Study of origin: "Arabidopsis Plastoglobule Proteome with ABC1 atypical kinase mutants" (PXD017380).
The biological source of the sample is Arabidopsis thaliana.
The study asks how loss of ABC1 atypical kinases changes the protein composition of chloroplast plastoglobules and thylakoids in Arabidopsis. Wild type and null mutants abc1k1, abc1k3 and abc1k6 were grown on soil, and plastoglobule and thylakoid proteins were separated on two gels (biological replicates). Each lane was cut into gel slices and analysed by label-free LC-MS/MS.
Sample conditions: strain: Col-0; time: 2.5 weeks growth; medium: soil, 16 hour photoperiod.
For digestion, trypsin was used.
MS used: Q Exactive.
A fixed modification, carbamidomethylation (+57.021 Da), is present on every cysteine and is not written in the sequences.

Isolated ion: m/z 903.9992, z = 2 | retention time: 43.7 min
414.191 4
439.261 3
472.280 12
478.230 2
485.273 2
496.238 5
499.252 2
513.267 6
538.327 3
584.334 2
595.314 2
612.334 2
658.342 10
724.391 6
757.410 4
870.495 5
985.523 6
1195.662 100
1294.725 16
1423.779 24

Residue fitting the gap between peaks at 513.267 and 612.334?
The residue matching the gap of 99.067 is valine (V), residue mass 99.068.

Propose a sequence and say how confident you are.
VNGIEVPLDLVGEPLDK
ID confidence: confident, 99%

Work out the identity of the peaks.
472.28 -> y(4), 658.34 -> y(6), 757.41 -> y(7), 870.50 -> y(8), 985.52 -> y(9), 1195.66 -> y(11), 1294.73 -> y(12), 1423.78 -> y(13), 513.27 -> b(5), 612.33 -> b(6), 496.24 -> b(5)-NH3, 595.31 -> b(6)-NH3, 485.27 -> a(5), 538.33 -> int PLDLV

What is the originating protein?
Uncharacterized protein At1g32220, chloroplastic (At1g32220, Q9FVR6), residues 218 to 234 (other genes whose proteins hold it: 1).